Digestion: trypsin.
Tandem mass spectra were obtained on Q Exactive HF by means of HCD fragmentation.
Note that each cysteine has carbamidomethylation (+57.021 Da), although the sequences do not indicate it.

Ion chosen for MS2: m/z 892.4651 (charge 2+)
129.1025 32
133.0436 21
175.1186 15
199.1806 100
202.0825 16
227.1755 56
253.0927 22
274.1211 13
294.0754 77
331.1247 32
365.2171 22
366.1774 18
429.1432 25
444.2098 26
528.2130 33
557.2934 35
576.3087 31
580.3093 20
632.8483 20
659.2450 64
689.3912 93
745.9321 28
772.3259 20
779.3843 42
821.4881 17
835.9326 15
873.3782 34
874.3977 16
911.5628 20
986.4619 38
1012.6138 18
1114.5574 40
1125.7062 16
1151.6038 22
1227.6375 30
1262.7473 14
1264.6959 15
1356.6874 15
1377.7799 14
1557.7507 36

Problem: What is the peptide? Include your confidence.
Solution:
- LLSNELKLTLHDLCD	99%

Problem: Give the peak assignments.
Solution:
199.1806	a2
689.3912	b12^2+
294.0754	y2
659.2450	y5
227.1755	b2
779.3843	y13^2+
1114.5574	y9
986.4619	y8
1557.7507	y13
557.2934	b5
873.3782	y7
331.1247	internal-SNE
1227.6375	y10
745.9321	b13^2+
444.2098	internal-LSNE
253.0927	internal-HD
133.0436	immonium C(cam)
772.3259	y6
911.5628	b8
366.1774	internal-LHD
1012.6138	b9
202.0825	internal-SN
835.9326	y14^2+
1356.6874	y11
1262.7473	b11
1377.7799	b12
274.1211	internal-LC

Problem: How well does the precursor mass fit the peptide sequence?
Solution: From the calculated m/z, 892.4666, an error of -1.6 ppm follows.

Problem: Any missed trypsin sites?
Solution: Missed after K7; count 1.

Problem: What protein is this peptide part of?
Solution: Isoform 3 of Tropomyosin alpha-3 chain (TPM3, P06753-3), residues 233 to 247.

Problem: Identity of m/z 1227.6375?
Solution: Peak m/z 1227.6375 -> y10: the last 10 residues (LKLTLHDLCD), charge 1+.